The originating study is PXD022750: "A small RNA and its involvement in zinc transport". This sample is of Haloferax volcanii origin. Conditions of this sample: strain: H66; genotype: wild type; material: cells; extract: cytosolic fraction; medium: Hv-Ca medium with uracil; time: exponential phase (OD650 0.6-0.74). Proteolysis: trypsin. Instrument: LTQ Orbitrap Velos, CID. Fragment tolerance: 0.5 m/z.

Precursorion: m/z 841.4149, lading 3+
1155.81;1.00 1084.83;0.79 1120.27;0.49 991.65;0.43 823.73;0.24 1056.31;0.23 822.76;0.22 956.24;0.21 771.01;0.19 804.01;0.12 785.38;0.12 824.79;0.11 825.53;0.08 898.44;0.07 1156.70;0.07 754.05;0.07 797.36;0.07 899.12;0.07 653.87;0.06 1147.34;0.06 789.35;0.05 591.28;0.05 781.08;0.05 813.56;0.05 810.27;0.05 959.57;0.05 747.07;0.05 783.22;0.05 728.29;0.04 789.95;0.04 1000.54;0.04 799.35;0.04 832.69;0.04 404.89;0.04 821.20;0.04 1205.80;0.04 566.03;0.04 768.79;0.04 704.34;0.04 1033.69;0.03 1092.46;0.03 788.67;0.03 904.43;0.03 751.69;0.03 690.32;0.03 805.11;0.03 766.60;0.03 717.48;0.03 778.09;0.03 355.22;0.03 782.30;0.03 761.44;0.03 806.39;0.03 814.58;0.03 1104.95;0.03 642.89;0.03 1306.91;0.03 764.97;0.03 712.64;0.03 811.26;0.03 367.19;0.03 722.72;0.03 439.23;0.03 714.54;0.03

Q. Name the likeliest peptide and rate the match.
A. LVAAGEADFAATVASDVFAHFEGAR 0.99

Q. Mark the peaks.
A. 355.22 (b4), 653.87 (y12²⁺), 754.05 (y14²⁺), 771.01 (y23³⁺), 789.35 (y15²⁺), 804.01 (y24³⁺), 898.44 (y17²⁺), 956.24 (y18²⁺), 991.65 (y19²⁺), 1056.31 (y20²⁺), 1084.83 (y21²⁺), 1120.27 (y22²⁺), 1155.81 (y23²⁺)

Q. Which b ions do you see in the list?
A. b4.

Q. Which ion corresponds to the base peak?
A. The peak at m/z 1155.81 is assigned to y23²⁺, which represents the last 23 residues (AAGEADFAATVASDVFAHFEGAR), charge 2+.

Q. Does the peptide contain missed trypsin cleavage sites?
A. No site was missed.

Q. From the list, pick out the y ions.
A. y12, y14, y15, y17, y18, y19, y20, y21, y22, y23 and y24.